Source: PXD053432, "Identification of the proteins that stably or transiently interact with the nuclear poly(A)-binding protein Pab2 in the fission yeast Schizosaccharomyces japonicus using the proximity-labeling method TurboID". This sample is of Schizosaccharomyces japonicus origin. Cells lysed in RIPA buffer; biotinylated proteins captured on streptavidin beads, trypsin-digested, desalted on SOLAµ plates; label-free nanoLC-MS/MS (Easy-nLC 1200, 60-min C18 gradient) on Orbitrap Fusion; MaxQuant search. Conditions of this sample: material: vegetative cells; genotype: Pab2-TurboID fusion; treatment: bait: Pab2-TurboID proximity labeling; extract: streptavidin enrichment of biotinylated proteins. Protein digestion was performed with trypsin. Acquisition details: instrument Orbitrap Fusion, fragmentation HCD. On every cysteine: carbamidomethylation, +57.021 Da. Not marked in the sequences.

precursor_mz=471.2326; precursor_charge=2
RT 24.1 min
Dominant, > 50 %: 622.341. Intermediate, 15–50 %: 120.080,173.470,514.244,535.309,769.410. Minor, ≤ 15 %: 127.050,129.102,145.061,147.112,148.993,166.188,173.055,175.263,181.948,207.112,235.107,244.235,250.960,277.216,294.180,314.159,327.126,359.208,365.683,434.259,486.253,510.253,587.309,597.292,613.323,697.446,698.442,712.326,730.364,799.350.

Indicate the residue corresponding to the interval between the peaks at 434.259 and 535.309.
The separation is 101.050, consistent with threonine (T) at residue mass 101.048.

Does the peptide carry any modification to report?
No.

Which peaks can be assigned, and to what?
120.080 [immonium F], 129.102 [y1-H2O], 145.061 [a2], 147.112 [y1], 173.055 [b2], 207.112 [internal FS-CO], 235.107 [internal FS], 434.259 [y4], 535.309 [y5], 622.341 [y6], 769.410 [y7]

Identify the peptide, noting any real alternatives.
GDFSTSSLK
Match confidence: 99%

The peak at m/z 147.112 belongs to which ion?
At m/z 147.112: y1, corresponding to the last residue (K), charge 1+.

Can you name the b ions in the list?
b2.